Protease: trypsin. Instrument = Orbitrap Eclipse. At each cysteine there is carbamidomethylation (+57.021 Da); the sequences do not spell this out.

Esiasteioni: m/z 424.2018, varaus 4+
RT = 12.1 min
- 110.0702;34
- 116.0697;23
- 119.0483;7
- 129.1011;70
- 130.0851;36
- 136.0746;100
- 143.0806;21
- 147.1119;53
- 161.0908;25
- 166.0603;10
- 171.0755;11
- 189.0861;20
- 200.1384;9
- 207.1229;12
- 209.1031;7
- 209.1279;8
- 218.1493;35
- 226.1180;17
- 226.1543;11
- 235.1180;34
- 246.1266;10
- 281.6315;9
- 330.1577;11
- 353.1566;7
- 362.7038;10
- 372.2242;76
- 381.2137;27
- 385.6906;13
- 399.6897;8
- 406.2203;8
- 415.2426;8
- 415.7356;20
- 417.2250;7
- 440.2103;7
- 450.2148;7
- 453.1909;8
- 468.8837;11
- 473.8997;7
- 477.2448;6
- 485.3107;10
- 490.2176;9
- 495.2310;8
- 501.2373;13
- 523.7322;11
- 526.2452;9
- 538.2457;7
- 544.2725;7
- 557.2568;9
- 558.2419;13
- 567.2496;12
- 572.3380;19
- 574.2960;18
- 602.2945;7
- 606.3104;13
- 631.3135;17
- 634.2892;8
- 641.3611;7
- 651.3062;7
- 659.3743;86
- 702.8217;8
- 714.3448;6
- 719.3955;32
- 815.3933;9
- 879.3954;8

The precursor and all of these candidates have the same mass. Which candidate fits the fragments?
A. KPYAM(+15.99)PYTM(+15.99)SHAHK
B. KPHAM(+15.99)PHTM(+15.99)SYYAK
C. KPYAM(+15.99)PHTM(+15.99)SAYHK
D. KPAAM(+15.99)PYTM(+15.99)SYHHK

Answer: B
Compare the matched b and y ions: 4 for A, 10 for B, 3 for C and 3 for D.

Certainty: firm, 99%
Matched peaks:
H immonium 110.07
y1-H2O 129.10
y1-NH3 130.09
Y immonium 136.07
y1 147.11
y2-H2O 200.14
b2-NH3 209.13
y2 218.15
b2 226.15
y3 381.21
b7-NH3++ 399.69
b4-NH3 417.23
b8-NH3++ 450.21
PHAM(+15.99) internal 453.19
y12+++ 490.22
b9-NH3++ 523.73
y4 544.27
y9++ 557.26
b10-NH3++ 567.25
y5 631.31
y6-CH4SO 714.34
b7 815.39
y7 879.40